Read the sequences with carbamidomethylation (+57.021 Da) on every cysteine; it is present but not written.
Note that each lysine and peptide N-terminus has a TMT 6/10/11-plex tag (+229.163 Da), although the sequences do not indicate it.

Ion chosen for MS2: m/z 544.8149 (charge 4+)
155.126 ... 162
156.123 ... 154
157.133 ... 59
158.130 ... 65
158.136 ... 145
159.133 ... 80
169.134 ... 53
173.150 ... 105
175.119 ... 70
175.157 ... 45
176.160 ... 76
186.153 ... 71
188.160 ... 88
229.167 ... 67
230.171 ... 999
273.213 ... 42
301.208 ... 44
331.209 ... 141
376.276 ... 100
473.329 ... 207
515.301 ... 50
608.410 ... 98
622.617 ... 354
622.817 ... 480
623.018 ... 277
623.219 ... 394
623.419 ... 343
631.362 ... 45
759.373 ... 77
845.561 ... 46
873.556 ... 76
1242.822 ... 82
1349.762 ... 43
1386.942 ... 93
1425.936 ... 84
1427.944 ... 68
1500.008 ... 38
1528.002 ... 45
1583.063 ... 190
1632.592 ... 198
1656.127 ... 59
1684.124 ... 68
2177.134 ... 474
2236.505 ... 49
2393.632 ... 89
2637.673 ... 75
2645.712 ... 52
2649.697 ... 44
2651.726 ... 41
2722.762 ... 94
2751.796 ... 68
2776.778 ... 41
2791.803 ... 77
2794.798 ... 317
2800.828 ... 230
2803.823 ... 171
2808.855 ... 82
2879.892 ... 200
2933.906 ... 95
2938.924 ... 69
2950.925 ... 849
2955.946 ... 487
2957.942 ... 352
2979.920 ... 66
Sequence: SVSQPVAQKQECK
Estimated probability: 0.90
Alternatives: none in contention
Monoisotopic mass: 2175.2290 Da
Mass error: +0.7 ppm
Intensity explained: 12%
Cleavages seen: 3 of 12
Taxon: Homo sapiens
Order not shown by the fragments: S1-Q4, P5-V6, A7-C12
Peak labels: tag ion at 230.171 | y1 at 376.276 | b4 at 631.362 | y7 at 1349.762

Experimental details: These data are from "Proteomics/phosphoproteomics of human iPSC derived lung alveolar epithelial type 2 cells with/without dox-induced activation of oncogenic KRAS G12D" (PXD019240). Species of origin: Homo sapiens. The sample: strain: iPSC line with NKX2-1 GFP and SFTPC tdTomato reporters; material: iPSC-derived alveolar epithelial type 2 cells; genotype: doxycycline-inducible KRAS G12D in AAVS1; extract: whole proteome; tmt mix: doxycycline vs vehicle. The proteins were cleaved with trypsin. The instrument was Q Exactive HF-X. The software merged each recognised isotope cluster into one peak at charge 1.